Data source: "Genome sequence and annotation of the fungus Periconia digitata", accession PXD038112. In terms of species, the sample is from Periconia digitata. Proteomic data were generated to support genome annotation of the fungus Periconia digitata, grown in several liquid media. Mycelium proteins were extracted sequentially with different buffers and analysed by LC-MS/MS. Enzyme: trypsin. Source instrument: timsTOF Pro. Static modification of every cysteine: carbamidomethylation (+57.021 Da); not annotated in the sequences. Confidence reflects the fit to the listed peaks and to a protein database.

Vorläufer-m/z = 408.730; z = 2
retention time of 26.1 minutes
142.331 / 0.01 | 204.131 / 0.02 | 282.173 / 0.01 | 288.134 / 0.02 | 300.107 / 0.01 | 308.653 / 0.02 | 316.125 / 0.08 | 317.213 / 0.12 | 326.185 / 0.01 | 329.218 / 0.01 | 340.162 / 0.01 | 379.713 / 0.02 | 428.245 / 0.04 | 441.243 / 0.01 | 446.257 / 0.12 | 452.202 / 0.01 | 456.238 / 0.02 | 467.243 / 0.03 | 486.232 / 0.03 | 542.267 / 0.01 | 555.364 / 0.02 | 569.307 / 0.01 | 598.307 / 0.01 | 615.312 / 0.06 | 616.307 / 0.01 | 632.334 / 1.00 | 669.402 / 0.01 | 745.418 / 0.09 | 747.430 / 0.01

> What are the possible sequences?
AIWEIGK (prob. 0.99)

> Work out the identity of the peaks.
{"204.131": "y2", "288.134": "int. WE-28", "316.125": "int. WE", "317.213": "y3", "428.245": "y4-18", "446.257": "y4", "486.232": "int. WEIG", "615.312": "y5-17", "632.334": "y5", "745.418": "y6"}

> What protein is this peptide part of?
K Homology domain-containing protein (PDIGIT_LOCUS6228, A0A9W4UE15), residues 324 to 330.

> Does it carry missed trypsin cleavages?
None were missed.

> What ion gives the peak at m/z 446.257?
The signal at m/z 446.257 corresponds to y4, namely the last 4 residues (EIGK), charge 1+.

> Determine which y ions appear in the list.
y2, y3, y4, y5 and y6.